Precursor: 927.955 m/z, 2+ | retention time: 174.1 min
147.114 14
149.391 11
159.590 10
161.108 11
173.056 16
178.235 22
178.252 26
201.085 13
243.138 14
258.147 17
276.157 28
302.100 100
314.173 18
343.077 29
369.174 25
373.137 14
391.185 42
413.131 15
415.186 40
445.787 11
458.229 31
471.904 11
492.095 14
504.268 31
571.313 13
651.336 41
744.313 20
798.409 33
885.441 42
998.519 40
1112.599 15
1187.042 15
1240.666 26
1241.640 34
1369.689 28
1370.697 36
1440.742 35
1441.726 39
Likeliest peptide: N[Deamidated]GELAEELLSFFLDEK
Conf.: 98%
Also possible: -
Formula: C84H127N17O30
Bonds covered: 14 of 15
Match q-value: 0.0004
Species: Caenorhabditis elegans
Order taken from the database: N1-G2
Annotation:
147.114 14 y1+
149.391 11 ?
159.590 10 ?
161.108 11 ?
173.056 16 b2+
178.235 22 ?
178.252 26 ?
201.085 13 ?
243.138 14 ?
258.147 17 y2-H2O+
276.157 28 y2+
302.100 100 b3+
314.173 18 int ELA
343.077 29 ?
369.174 25 ?
373.137 14 ?
391.185 42 y3+
413.131 15 ?
415.186 40 b4+
445.787 11 ?
458.229 31 ?
471.904 11 ?
492.095 14 ?
504.268 31 y4+
571.313 13 ?
651.336 41 y5+
744.313 20 b7+
798.409 33 y6+
885.441 42 y7+
998.519 40 y8+
1112.599 15 ?
1187.042 15 ?
1240.666 26 y10+
1241.640 34 ?
1369.689 28 y11+
1370.697 36 y11+ isotope
1440.742 35 y12+
1441.726 39 ?

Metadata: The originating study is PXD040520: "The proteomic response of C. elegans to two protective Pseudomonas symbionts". Sample origin: Caenorhabditis elegans. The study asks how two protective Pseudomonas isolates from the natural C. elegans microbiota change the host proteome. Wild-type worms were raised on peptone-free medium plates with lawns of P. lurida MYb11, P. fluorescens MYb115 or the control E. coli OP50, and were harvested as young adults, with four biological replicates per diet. About 1,500 worms per replicate were lysed with SDS/guanidinium buffer, sonicated with glass beads, reduced, alkylated and digested by SP3. Label-free DDA HCD nanoLC-MS/MS used a 2 h gradient on a 50 cm C18 column with an Orbitrap Fusion Lumos. Conditions of this sample: material: whole body; genotype: wild type; treatment: Pseudomonas lurida MYb11; time: 12 h post L4 (young adult); medium: peptone-free medium plates. Proteolysis: trypsin. Recorded with HCD fragmentation (instrument: Orbitrap Fusion Lumos).